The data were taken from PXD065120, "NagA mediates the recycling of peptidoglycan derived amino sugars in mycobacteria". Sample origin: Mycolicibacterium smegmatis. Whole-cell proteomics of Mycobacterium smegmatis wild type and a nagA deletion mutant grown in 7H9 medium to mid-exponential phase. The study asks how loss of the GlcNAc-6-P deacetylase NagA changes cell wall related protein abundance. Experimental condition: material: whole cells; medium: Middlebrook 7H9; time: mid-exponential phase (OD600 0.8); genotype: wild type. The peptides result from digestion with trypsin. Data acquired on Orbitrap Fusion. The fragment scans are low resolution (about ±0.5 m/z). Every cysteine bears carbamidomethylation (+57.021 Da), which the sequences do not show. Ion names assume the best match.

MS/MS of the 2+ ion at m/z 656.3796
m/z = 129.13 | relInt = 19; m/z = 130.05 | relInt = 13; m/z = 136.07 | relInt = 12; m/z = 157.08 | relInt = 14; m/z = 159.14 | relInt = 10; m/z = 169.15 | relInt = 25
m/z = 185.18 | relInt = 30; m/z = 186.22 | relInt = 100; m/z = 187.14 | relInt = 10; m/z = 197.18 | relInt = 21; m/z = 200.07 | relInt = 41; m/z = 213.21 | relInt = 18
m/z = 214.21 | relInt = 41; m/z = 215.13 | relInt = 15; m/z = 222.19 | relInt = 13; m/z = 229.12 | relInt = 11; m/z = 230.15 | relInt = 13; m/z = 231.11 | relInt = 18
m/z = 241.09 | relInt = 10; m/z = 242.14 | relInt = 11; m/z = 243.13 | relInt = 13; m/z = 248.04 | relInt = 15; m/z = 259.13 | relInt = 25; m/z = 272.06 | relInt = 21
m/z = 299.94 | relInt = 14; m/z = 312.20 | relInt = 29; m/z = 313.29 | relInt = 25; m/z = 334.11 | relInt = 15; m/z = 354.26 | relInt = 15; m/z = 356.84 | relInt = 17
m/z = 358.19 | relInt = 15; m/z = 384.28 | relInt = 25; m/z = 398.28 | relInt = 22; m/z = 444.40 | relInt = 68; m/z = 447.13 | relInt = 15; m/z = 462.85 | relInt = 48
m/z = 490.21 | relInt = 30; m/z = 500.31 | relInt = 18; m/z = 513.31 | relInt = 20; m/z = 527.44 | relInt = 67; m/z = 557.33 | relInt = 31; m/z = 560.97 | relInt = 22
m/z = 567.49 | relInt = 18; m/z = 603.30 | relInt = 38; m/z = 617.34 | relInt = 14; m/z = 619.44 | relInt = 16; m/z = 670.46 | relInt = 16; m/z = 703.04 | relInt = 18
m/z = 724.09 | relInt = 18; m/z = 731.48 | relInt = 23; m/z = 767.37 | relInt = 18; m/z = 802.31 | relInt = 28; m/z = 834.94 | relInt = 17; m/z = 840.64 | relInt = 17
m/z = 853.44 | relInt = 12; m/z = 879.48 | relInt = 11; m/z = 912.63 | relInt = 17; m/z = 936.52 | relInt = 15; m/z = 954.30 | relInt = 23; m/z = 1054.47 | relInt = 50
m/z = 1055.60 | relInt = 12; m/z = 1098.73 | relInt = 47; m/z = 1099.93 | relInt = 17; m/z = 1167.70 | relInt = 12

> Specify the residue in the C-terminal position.
K = lysine.

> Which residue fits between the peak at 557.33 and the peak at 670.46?
They sit 113.13 apart, and that matches leucine or isoleucine (L/I) (residue mass 113.08).

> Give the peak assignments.
* 186.22 = a2
* 444.40 = y4
* 1098.73 = y10
* 214.21 = b2
* 557.33 = y5
* 197.18 = b2-NH3
* 513.31 = b5
* 129.13 = y1-H2O
* 912.63 = y8
* 1099.93 = y10 isotope
* 670.46 = y6
* 243.13 = a3

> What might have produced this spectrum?
NVGEIELLPVTK (99%)

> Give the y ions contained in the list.
y4, y5, y6, y8 and y10.

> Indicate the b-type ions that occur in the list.
b2 and b5.

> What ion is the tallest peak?
Peak m/z 186.22 -> a2: the first 2 residues (NV), charge 1+, minus CO.